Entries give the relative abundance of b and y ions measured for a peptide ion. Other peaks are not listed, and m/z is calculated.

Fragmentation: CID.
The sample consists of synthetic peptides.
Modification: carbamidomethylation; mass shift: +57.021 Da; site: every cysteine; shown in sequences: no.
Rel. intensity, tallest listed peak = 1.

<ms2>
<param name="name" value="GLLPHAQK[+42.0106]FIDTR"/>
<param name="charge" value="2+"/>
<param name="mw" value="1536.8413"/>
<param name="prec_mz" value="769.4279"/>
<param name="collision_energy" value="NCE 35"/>
<mz>276.167 284.197 391.194 411.229 504.278 518.309 579.307 589.346 627.833 651.346 684.375 717.404 740.917 821.452 887.510 949.510 1020.547 1034.578 1147.662 1157.606 1254.659 1262.689 1363.737</mz>
<intensity>0.210 0.010 0.030 0.010 0.020 0.020 0.090 0.050 1.000 0.050 0.110 0.030 0.020 0.040 0.040 0.080 0.140 0.020 0.060 0.040 0.150 0.280 0.030</intensity>
<ann>"y2" "b3" "y3" "y6^2+" "y4" "b5" "y9^2+" "b6" "y10^2+" "y5" "y11^2+" "b7" "y12^2+" "y6" "b8" "y7" "y8" "b9" "b10" "y9" "y10" "b11" "b12"</ann>
</ms2>

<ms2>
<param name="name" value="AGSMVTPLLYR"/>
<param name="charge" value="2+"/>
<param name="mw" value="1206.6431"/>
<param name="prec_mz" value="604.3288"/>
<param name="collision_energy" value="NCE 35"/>
<mz>175.119 216.098 331.205 338.182 347.138 381.729 431.263 446.207 451.266 496.784 540.299 547.254 564.350 568.810 644.307 661.403 757.391 762.451 861.519 870.475 992.560 1033.539 1079.592</mz>
<intensity>0.020 0.050 0.010 0.090 0.070 0.020 0.030 0.380 0.090 0.070 0.260 0.420 0.100 0.100 0.040 0.590 0.060 1.000 0.340 0.090 0.050 0.070 0.070</intensity>
<ann>"y1" "b3" "y5^2+" "y2" "b4" "y6^2+" "y7^2+" "b5" "y3" "y8^2+" "y9^2+" "b6" "y4" "y10^2+" "b7" "y5" "b8" "y6" "y7" "b9" "y8" "b10" "y9"</ann>
</ms2>

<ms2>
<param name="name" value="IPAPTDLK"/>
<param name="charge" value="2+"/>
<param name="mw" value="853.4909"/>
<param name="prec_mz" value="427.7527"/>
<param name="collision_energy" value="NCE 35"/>
<mz>147.113 211.144 260.197 282.181 322.684 371.211 573.324 595.309 644.361 708.393 741.414</mz>
<intensity>0.020 0.060 0.430 0.040 0.020 1.000 0.110 0.460 0.170 0.010 0.140</intensity>
<ann>"y1" "b2" "y2" "b3" "y6^2+" "y7^2+" "y5" "b6" "y6" "b7" "y7"</ann>
</ms2>

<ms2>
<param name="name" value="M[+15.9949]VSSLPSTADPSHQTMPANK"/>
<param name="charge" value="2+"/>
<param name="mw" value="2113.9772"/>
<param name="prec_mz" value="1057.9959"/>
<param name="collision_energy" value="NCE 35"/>
<mz>334.143 421.175 429.246 534.259 560.286 661.334 699.328 718.344 742.844 789.392 791.370 819.392 847.912 890.429 891.428 892.403 926.451 934.944 984.478 1005.456 1013.483 1110.536 1189.541 1225.563 1296.600 1326.599 1397.648 1454.658 1484.680 1555.706 1581.733 1686.746 1694.817 1868.881</mz>
<intensity>0.042 0.014 0.310 0.099 0.042 0.056 0.014 0.028 0.014 0.042 0.310 0.014 0.028 0.028 0.085 0.028 0.099 0.169 0.042 0.352 0.042 1.000 0.028 0.169 0.099 0.056 0.070 0.042 0.042 0.042 0.803 0.253 0.014 0.014</intensity>
<ann>"b3" "b4" "y4" "b5" "y5" "y6" "y13^2+" "b7" "y14^2+" "y7" "y15^2+" "b8" "y16^2+" "b9" "y17^2+" "b17^2+" "y8" "y18^2+" "y19^2+" "b10" "y9" "y10" "b12" "y11" "y12" "b13" "y13" "b14" "y14" "b15" "y15" "b16" "y16" "y18"</ann>
</ms2>

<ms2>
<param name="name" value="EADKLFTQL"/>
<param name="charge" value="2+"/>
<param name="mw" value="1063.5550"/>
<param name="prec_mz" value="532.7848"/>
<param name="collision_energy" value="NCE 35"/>
<mz>201.087 260.160 361.208 432.745 444.209 467.237 508.277 557.293 621.361 704.361 749.456 805.409 864.483 933.468</mz>
<intensity>0.029 0.250 1.000 0.015 0.103 0.309 0.456 0.088 0.177 0.265 0.044 0.147 0.118 0.103</intensity>
<ann>"b2" "y2" "y3" "y7^2+" "b4" "b8^2+" "y4" "b5" "y5" "b6" "y6" "b7" "y7" "b8"</ann>
</ms2>

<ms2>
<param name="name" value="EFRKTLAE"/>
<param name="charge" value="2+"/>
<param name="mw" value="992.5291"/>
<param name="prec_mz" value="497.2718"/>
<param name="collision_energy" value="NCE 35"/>
<mz>148.060 219.098 359.216 423.745 433.219 561.314 717.425 775.446 846.483</mz>
<intensity>0.040 0.160 0.040 0.240 1.000 0.120 0.040 0.200 0.080</intensity>
<ann>"y1" "y2" "y6^2+" "b7^2+" "b3" "b4" "y6" "b6" "b7"</ann>
</ms2>

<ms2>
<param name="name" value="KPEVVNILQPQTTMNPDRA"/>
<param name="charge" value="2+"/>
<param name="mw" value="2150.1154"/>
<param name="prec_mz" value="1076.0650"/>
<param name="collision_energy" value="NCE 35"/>
<mz>355.198 454.266 458.236 511.306 553.334 565.767 572.279 623.861 667.377 674.385 703.319 742.880 780.461 804.367 847.451 849.436 893.545 895.977 898.970 905.415 953.491 963.491 1012.018 1021.604 1031.541 1033.473</mz>
<intensity>0.030 0.060 0.120 0.010 0.140 0.020 0.080 0.030 0.070 0.020 0.050 0.010 0.300 0.090 0.010 0.020 0.420 0.040 0.020 0.120 0.010 0.020 0.040 1.000 0.280 0.080</intensity>
<ann>"b3" "b4" "y4" "b9^2+" "b5" "y10^2+" "y5" "b11^2+" "b6" "b12^2+" "y6" "y13^2+" "b7" "y7" "b15^2+" "y15^2+" "b8" "b16^2+" "y16^2+" "y8" "b17^2+" "y17^2+" "y18^2+" "b9" "b18^2+" "y9"</ann>
</ms2>